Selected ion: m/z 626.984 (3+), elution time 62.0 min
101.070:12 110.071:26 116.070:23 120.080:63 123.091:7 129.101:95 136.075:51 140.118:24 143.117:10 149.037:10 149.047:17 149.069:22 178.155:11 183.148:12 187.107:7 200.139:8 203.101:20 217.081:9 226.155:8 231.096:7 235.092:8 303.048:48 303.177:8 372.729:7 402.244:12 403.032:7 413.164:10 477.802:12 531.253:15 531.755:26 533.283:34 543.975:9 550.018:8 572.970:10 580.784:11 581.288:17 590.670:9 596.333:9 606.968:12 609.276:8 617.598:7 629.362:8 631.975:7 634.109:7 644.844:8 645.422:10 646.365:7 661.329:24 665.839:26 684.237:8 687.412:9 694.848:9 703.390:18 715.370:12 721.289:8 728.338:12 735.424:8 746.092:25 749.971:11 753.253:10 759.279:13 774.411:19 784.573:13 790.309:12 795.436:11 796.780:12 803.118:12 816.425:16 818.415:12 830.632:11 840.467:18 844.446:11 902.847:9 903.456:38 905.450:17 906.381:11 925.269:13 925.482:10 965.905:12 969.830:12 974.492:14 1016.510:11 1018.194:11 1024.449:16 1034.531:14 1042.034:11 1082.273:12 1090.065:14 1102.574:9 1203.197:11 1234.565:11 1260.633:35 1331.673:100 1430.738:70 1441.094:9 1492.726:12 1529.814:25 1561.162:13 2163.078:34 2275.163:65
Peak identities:
- 120.080: Imm-F
- 303.177: y3
- 402.244: y4
- 533.283: y5
- 646.365: y6
- 661.329: b5
- 703.390: y7
- 774.411: b6
- 818.415: y8
- 903.456: b7
- 905.450: y9
- 974.492: b8
First choice: RFDEILEASDGIMVARG (prob. 0.99)
Modified residues: none; Theoretical neutral mass: 1877.9305 Da; Share of listed intensity explained: 15%; Cleavages seen: 10 of 16; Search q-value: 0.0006; Order taken from the database: R1-I5, A15-G17

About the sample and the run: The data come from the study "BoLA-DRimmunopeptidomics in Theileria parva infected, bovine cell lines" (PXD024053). The sample under study is from Bos taurus. The workflow contained no protease digestion step.